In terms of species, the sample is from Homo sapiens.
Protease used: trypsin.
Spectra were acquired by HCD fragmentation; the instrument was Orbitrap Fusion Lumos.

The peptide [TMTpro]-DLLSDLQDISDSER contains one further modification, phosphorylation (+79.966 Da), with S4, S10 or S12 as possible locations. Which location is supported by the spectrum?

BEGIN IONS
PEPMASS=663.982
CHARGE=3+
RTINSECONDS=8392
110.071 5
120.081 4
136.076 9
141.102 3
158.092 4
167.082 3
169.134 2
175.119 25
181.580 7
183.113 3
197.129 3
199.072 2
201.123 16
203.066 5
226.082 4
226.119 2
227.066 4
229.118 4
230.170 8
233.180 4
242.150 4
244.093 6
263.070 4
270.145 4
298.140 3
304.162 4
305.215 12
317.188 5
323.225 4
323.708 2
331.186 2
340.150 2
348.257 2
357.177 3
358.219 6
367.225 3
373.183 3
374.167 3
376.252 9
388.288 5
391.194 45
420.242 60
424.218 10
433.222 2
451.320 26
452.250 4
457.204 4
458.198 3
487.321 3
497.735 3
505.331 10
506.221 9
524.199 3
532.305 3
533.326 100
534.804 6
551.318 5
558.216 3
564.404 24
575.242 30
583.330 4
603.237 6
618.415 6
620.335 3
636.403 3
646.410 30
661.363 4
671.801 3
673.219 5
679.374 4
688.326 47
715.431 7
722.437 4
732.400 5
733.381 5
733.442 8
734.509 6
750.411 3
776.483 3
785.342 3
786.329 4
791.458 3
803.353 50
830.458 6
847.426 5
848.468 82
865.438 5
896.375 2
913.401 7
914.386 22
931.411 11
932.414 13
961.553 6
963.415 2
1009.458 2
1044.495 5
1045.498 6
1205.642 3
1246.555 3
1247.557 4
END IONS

S10 carries the modification: [TMTpro]-DLLSDLQDIS[Phospho]DSER. The assignment to S10 agrees with y3 at 391.194 and y4 at 506.221, while the assignment to S12 does not. A fit to b4 at 733.442, b5 at 848.468 and b6 at 961.553 is obtained with S10 and not with S4.

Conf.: almost certain, 99%
Ions assigned:
- 158.092: y1-NH3
- 175.119: y1
- 183.113: int LS-H2O
- 201.123: int LS
- 203.066: int SD
- 229.118: int DL
- 242.150: int LQ
- 244.093: int QD
- 304.162: y2
- 305.215: cleaved tag
- 357.177: int DLQ
- 373.183: y3-H2O
- 374.167: y3-NH3
- 391.194: y3
- 420.242: b1
- 505.331: a2
- 506.221: y4
- 533.326: b2
- 575.242: y5-H3PO4
- 618.415: a3
- 646.410: b3
- 673.219: y5
- 688.326: y6-H3PO4
- 715.431: b4-H2O
- 733.442: b4
- 803.353: y7-H3PO4
- 830.458: b5-H2O
- 848.468: b5
- 931.411: y8-H3PO4
- 932.414: y8-H3PO4 iso1
- 961.553: b6
- 1044.495: y9-H3PO4
- 1045.498: y9-H3PO4 iso1
- 1246.555: y11-H3PO4
- 1247.557: y11-H3PO4 iso1